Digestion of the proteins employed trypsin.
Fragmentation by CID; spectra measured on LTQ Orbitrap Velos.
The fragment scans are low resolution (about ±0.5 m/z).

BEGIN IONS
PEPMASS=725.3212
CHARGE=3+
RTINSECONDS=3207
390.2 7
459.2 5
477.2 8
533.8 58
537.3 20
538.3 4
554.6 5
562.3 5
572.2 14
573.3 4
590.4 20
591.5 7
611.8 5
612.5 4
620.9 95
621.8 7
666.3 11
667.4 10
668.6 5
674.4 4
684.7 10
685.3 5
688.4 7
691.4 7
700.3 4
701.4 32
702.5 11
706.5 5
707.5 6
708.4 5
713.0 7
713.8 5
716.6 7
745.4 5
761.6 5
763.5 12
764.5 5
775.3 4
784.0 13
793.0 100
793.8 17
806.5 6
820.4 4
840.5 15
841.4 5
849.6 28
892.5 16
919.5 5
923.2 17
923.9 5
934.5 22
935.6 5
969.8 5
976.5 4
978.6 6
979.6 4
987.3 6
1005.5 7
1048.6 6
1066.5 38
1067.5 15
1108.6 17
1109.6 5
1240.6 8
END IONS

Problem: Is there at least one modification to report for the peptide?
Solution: Yes. On the peptide: propionamide on C9 and propionamide on C12.

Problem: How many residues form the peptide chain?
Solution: Number of residues: 18.

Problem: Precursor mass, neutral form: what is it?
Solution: 2172.942 Da, found by subtracting 1.00728 from the m/z and multiplying the difference by 3.

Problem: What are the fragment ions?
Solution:
| m/z | ion |
|---|---|
| 537.3 | y_5 |
| 666.3 | y_6 |
| 1066.5 | y_9 |
| 533.8 | y_9²⁺ |
| 1240.6 | y_10 |
| 620.9 | y_10²⁺ |
| 684.7 | y_11²⁺ |
| 793.0 | y_13²⁺ |
| 849.6 | y_14²⁺ |
| 923.2 | y_15²⁺ |
| 477.2 | b_4 |
| 590.4 | b_5 |
| 806.5 | b_7 |
| 934.5 | b_8 |
| 1108.6 | b_9 |
| 784.0 | y_13-H2O²⁺ |
| 459.2 | b_4-H2O |
| 572.2 | b_5-H2O |
| 701.4 | b_6-H2O |
| 840.5 | y_7 or y_14-H2O²⁺ |
| 538.3 | y_5 M+1 |
| 573.3 | b_5-H2O M+1 |
| 591.5 | b_5 M+1 |
| 702.5 | b_6-H2O M+1 |
| 935.6 | b_8 M+1 |
| 1067.5 | y_9 M+1 |
| 1109.6 | b_9 M+1 |

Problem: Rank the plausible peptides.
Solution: {"SLEFIESQC(pam)PEC(pam)EGGTFR": "99%"}

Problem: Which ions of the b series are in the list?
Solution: b4, b5, b7, b8 and b9.

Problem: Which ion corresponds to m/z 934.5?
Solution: At m/z 934.5 the ion is b_8, which denotes the first 8 residues (SLEFIESQ), charge 1+.